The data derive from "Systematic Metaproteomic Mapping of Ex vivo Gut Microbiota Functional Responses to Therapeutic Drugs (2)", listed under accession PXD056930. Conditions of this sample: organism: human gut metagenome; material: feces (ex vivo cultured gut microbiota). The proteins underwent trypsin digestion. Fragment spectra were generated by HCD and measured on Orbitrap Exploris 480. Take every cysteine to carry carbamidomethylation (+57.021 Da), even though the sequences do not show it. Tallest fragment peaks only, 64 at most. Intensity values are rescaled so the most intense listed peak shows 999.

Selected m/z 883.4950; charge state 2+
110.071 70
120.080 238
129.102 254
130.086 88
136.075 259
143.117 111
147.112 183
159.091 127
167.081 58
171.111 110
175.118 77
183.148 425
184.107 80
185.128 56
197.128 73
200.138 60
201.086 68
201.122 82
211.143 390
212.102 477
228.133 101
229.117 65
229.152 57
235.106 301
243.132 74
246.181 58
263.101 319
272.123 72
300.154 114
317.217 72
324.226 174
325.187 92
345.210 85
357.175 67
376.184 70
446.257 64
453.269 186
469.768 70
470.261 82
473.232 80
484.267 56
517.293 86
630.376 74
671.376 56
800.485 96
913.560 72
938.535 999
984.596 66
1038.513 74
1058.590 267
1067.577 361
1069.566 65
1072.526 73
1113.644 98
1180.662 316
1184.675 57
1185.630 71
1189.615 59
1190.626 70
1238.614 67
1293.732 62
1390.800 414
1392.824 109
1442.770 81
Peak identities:
- 120.080: imm. F
- 211.143: y2-H2O+
- 229.152: y2+
- 235.106: a2+
- 263.101: b2+
- 324.226: internal-LPI
- 376.184: b3+
- 453.269: internal-PILE
- 469.768: y9++
- 473.232: b4+
- 671.376: y6+
- 938.535: y9+
- 1067.577: y10+
- 1180.662: y11+
- 1293.732: y12+
- 1390.800: y13+
Sequences that fit:
  DFLPILEPAVQTGRPL - very high
PTMs: none | Precursor error: -1.1 ppm | Matched intensity: 44% | Backbone bonds with an ion: 8 of 15 | Specificity: one end was not made by the enzyme